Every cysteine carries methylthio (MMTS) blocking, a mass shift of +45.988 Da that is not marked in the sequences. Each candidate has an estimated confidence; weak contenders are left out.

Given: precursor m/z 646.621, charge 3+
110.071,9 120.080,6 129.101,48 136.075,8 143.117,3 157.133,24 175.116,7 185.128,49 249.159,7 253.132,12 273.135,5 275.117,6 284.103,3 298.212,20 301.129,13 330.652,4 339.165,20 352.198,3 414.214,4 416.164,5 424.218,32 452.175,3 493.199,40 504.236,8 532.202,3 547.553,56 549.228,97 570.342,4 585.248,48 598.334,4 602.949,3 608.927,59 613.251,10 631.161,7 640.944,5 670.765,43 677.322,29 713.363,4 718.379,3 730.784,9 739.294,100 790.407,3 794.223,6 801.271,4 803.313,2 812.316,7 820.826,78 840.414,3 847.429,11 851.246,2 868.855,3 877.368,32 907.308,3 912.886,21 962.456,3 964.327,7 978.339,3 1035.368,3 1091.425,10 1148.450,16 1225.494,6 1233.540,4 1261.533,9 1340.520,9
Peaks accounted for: immonium H (110.071) | immonium Y (136.075) | a2 (157.133) | y1 (175.116) | b2 (185.128) | internal YH-CO (273.135) | y4^2+ (275.117) | b3 (298.212) | internal YH (301.129) | y5-NH3^2+ (330.652) | y5^2+ (339.165) | internal IYH (414.214) | y7^2+ (424.218) | y3 (452.175) | y4-NH3 (532.202) | y13^3+ (547.553) | y4 (549.228) | a5 (570.342) | y14^3+ (585.248) | b5 (598.334) | y15^3+ (608.927) | y10^2+ (613.251) | parent-NH3^3+ (640.944) | y11^2+ (670.765) | y5 (677.322) | b6 (713.363) | y12-NH3^2+ (730.784) | y12^2+ (739.294) | y6 (790.407) | y13-NH3^2+ (812.316) | y13^2+ (820.826) | y7 (847.429) | y14-NH3^2+ (868.855) | y14^2+ (877.368) | y15^2+ (912.886) | y8 (962.456) | b9 (1091.425) | b10 (1148.450) | y10 (1225.494) | a11 (1233.540) | b11 (1261.533) | y11 (1340.520)
Peptide call: IAIYHDCNDGIKPCQR, probability 0.99
Intensity explained: 83%
Observed mass: 1936.841 Da
Cleavage: one end was not made by the enzyme
Order not shown by the fragments: C7-N8, C14-Q15

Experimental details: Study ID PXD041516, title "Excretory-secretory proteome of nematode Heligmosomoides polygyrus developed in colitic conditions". Taxon: Heligmosomoides polygyrus bakeri. Recorded for this sample: material: excretory-secretory products; time: L4 stage (6 days post infection). The enzyme used for digestion was trypsin. Mass spectrometer: LTQ Orbitrap Elite.